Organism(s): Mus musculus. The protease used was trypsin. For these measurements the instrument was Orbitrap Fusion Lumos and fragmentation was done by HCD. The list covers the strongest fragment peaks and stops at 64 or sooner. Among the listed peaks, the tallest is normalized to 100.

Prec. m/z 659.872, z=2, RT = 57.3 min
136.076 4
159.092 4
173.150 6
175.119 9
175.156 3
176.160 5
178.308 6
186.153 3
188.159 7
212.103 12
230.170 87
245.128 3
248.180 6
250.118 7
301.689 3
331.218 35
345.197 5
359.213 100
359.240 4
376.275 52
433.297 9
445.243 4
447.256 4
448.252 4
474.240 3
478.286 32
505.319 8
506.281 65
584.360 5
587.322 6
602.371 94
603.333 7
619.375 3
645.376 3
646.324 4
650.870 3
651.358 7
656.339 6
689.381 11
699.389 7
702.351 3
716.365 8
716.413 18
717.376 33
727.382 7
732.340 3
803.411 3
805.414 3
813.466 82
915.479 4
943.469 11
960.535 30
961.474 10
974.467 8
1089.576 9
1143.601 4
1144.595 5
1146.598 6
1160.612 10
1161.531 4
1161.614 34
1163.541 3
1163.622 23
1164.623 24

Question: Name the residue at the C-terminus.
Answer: K = lysine.

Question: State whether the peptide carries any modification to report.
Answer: Yes, the peptide carries a TMT 6/10/11-plex tag on the N-terminus and a TMT 6/10/11-plex tag on K7.

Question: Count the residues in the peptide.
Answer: The peptide is 7 residues long.

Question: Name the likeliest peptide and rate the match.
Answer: [TMT6plex]-EFPNPEK[TMT6plex]
Est. probability: 99%

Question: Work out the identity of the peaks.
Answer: 212.103 -> internal-PN; 230.170 -> whole tag; 245.128 -> internal-FP; 331.218 -> a1; 359.213 -> b1; 376.275 -> y1; 478.286 -> a2; 505.319 -> y2; 506.281 -> b2; 584.360 -> y3-18; 602.371 -> y3; 603.333 -> b3; 650.870 -> p-18^2; 651.358 -> p-17^2; 689.381 -> a4; 699.389 -> y4-17; 716.413 -> y4; 717.376 -> b4; 813.466 -> y5; 915.479 -> a6; 943.469 -> b6; 960.535 -> y6

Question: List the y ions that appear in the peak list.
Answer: y1, y2, y3, y4, y5 and y6.

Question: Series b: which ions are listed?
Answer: b1, b2, b3, b4 and b6.

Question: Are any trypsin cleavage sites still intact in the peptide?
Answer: Zero missed sites.

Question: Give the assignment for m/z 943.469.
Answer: The peak at m/z 943.469 is assigned to b6, which represents the first 6 residues (EFPNPE), charge 1+.